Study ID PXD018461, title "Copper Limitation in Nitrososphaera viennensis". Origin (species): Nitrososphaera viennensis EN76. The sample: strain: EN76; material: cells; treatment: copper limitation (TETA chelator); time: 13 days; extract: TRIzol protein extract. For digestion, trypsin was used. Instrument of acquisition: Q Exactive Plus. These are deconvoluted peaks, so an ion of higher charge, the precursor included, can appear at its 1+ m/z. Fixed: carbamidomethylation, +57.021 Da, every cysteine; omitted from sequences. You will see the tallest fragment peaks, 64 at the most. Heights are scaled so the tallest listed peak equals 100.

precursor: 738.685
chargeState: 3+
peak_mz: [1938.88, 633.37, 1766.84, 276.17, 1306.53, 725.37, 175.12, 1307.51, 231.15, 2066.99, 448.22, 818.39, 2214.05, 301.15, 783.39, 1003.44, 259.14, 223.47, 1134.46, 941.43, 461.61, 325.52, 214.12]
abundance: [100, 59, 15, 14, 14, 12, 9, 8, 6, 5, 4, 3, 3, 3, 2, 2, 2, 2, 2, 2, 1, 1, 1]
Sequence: FKGDMADQNTAMRDPTLFR
Chance of being right: 0.90
Modifications: none
Chemical formula: C94H148N28O30S2
Theoretical neutral mass: 2213.0358 Da
Intensity explained: 85%
Bond coverage: 8 of 18
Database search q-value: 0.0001
Protein: Glutamate--tRNA ligase (gltX, A0A060HN78)
Protein positions: 274-292
Fragment annotation:
mz,ion
175.12,y_1
633.37,y_5
725.37,y_12^2+
818.39,y_14^2+
1766.84,y_15
941.43,y_16^2+
1938.88,y_17
2066.99,y_18
276.17,b_2
448.22,b_4
259.14,b_2-NH3
2214.05,precursor
301.15,int(KGD)